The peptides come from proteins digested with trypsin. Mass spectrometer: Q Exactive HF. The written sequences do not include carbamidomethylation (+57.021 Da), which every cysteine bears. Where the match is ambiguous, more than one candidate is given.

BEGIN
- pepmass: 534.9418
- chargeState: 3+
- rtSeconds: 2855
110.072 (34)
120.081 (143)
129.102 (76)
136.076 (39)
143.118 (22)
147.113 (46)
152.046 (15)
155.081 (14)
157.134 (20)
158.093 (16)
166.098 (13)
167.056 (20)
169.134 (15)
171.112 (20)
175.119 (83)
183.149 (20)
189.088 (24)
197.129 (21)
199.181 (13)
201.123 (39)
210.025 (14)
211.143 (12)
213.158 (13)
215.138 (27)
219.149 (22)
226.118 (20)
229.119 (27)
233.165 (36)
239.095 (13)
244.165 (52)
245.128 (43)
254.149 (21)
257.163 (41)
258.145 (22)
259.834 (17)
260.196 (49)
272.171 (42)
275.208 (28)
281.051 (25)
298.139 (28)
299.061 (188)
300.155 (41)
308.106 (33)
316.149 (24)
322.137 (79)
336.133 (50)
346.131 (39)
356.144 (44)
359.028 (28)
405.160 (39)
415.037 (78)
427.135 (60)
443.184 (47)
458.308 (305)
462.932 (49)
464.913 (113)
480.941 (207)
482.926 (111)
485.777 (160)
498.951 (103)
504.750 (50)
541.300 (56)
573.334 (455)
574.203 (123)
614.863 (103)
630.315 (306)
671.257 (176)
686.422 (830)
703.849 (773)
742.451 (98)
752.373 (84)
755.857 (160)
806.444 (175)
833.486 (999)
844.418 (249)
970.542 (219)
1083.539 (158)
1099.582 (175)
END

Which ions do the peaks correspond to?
{"175.12": "y1 +R", "458.31": "y4 +ALV", "573.33": "y5 +D", "686.42": "y6 +L", "833.49": "y7 +F", "970.54": "y8 +H", "485.78": "y8 2+", "1099.58": "y9 +E", "630.32": "y10 2+ +C", "703.85": "y11 2+ +F", "752.37": "y12 2+ +P", "197.13": "b2 +VP", "158.09": "y1-NH3", "257.16": "y2-NH3", "169.13": "a2", "201.12": "int(LD-CO)", "213.16": "int(LV)", "229.12": "int(LD)", "245.13": "int(PF)", "300.16": "int(LDA)", "308.11": "int(FC)", "405.16": "int(PFC)", "574.20": "int(FCEH)", "671.26": "int(PFCEH)", "110.07": "imm(H)", "120.08": "imm(F)"}

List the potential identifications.
VPFCEHFLDALVR
Certainty: 99%

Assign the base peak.
At m/z 833.486 the ion is y7, which denotes the last 7 residues (FLDALVR), charge 1+.

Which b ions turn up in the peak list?
b2.

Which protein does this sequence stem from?
Nudix hydrolase domain-containing protein (PPAR00522_LOCUS17826, A0A7S0VFH7, Polytomella parva), residues 188 to 200.

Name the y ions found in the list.
y1, y4, y5, y6, y7, y8, y9, y10, y11 and y12.